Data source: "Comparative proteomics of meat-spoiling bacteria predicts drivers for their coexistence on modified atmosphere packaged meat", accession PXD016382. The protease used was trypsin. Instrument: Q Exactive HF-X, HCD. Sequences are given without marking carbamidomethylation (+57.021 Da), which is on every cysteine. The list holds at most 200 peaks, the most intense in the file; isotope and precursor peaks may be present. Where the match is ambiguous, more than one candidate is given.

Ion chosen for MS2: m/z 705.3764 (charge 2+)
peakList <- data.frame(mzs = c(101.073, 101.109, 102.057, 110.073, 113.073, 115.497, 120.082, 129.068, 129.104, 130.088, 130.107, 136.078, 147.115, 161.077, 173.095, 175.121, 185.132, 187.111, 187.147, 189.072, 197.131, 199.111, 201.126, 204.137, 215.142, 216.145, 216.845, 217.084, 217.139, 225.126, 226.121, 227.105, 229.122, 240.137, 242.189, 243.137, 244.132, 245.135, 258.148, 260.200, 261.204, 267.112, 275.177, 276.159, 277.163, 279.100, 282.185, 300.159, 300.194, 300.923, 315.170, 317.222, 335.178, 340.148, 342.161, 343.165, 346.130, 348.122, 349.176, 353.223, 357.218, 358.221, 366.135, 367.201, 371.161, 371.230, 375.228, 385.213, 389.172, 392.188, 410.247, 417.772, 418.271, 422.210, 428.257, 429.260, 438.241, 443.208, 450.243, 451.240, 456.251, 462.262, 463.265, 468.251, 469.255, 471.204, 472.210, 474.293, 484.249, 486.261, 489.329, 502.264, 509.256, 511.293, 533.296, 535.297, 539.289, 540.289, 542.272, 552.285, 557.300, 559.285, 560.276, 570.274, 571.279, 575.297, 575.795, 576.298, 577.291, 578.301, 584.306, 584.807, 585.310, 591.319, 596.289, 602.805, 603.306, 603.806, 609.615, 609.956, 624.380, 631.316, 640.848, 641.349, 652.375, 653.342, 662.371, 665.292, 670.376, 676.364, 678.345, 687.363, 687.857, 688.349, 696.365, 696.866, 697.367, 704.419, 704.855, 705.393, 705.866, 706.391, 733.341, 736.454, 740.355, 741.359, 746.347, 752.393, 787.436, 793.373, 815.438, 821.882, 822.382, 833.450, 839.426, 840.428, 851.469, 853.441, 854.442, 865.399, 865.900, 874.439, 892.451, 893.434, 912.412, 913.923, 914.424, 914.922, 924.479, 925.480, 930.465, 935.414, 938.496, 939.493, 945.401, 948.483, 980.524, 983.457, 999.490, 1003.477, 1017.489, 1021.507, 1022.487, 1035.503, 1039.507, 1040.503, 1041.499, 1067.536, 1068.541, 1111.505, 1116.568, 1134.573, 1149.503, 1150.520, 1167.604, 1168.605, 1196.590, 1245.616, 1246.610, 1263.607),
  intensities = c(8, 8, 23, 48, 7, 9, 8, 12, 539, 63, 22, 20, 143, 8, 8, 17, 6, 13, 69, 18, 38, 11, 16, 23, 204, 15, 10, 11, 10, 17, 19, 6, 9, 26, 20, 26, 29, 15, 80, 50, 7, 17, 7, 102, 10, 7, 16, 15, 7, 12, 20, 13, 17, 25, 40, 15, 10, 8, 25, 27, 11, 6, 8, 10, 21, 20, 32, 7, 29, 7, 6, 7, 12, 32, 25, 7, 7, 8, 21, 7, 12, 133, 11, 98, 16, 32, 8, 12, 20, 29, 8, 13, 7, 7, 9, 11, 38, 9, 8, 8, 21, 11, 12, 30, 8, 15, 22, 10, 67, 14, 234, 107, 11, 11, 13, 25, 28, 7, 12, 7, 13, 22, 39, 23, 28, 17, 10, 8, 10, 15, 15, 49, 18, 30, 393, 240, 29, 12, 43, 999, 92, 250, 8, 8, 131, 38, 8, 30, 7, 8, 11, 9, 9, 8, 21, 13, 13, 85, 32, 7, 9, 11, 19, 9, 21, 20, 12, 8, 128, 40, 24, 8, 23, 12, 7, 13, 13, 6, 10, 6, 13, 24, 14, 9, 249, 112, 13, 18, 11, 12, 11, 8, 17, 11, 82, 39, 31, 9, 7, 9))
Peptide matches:
  EIKDALYDSVEK [very likely]
Mods: none
Elemental formula: C62H100N14O23
Explained intensity: 57%
Bond coverage: 11 of 11
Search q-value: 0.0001
Source protein: asparagine synthase (glutamine-hydrolyzing) (asnB, A0AAW8RFJ6)
Location: 241-252
Taxon: Carnobacterium divergens
Order not fixed by the main ion series: none
Explained peaks: 101.109 -> K immonium | 102.057 -> a1 | 129.104 -> y1-H2O | 130.088 -> y1-NH3 | 130.107 -> y1-H2O isotope | 136.078 -> Y immonium | 147.115 -> y1 | 185.132 -> internal AL | 187.111 -> internal SV | 201.126 -> internal VE-CO | 215.142 -> a2 | 216.145 -> a2 isotope | 225.126 -> b2-H2O | 229.122 -> internal VE | 242.189 -> internal IK | 243.137 -> b2 | 244.132 -> internal KD | 258.148 -> y2-H2O | 276.159 -> y2 | 277.163 -> y2 isotope | 279.100 -> internal YD | 300.159 -> internal DAL | 315.170 -> internal KDA | 348.122 -> internal YDS-H2O | 353.223 -> b3-H2O | 357.218 -> y3-H2O | 366.135 -> internal YDS | 371.230 -> b3 | 375.228 -> y3 | 392.188 -> internal LYD | 428.257 -> internal IKDA | 429.260 -> internal IKDA isotope | 462.262 -> y4 | 463.265 -> y4 isotope | 468.251 -> b4-H2O | 469.255 -> b4-H2O isotope | 486.261 -> b4 | 509.256 -> b9-H2O++ | 539.289 -> b5-H2O | 540.289 -> b5-H2O isotope | 557.300 -> b5 | 559.285 -> b10-NH3++ | 575.297 -> y10-H2O++ | 575.795 -> y10-NH3++ | 576.298 -> y10-NH3++ isotope | 577.291 -> y5 | 584.306 -> y10++ | 584.807 -> y10++ isotope | 585.310 -> y10++ 2nd isotope | 640.848 -> y11++ | 641.349 -> y11++ isotope | 652.375 -> b6-H2O | 696.365 -> prec-H2O++ | 696.866 -> prec-H2O++ isotope | 697.367 -> prec-H2O++ 2nd isotope | 740.355 -> y6 | 741.359 -> y6 isotope | 815.438 -> b7-H2O | 833.450 -> b7 | 853.441 -> y7 | 854.442 -> y7 isotope | 924.479 -> y8 | 925.480 -> y8 isotope | 930.465 -> b8-H2O | 948.483 -> b8 | 1022.487 -> y9-NH3 | 1035.503 -> b9 | 1039.507 -> y9 | 1040.503 -> y9 isotope | 1041.499 -> y9 2nd isotope | 1116.568 -> b10-H2O | 1134.573 -> b10 | 1167.604 -> y10 | 1168.605 -> y10 isotope | 1245.616 -> b11-H2O | 1246.610 -> b11-H2O isotope